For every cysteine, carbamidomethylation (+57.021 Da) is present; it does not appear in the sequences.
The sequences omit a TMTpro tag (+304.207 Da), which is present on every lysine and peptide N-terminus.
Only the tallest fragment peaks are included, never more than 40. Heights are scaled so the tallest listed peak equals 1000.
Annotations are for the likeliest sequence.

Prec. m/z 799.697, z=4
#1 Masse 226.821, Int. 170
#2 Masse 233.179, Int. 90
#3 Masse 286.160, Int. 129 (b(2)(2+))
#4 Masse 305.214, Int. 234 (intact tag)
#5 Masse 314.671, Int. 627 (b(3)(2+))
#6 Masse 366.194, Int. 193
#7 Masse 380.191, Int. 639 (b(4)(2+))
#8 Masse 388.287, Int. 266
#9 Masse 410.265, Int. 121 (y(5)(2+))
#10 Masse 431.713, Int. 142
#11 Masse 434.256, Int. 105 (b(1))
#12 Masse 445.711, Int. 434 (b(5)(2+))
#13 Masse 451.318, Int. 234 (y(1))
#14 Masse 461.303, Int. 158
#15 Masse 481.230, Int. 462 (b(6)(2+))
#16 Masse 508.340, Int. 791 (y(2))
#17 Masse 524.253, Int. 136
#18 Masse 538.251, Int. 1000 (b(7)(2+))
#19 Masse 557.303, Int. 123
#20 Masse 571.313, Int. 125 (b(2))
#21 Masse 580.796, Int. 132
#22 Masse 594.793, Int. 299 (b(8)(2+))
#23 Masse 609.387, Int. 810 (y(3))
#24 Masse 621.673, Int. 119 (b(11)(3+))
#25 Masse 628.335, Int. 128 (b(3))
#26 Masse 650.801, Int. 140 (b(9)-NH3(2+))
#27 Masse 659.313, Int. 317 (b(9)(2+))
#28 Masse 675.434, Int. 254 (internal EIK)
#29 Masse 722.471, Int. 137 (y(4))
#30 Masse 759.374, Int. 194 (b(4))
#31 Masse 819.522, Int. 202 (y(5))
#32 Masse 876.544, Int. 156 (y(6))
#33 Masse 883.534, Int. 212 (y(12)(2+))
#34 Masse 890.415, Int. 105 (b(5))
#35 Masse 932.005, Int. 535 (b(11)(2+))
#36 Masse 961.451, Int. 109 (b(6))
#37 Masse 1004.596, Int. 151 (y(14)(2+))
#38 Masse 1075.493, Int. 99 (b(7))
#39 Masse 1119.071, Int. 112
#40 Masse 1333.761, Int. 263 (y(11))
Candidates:
1. EHGMMANIEIKPTTGTGPLTGK - near certain, 99%
Chemical formula: C121[13C]21H238N30[15N]6O41S2; Bond coverage: 17 of 21; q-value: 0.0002; Observed mass: 3194.759 Da

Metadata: The sample was digested using trypsin. Tandem mass spectra were obtained on Orbitrap Fusion Lumos.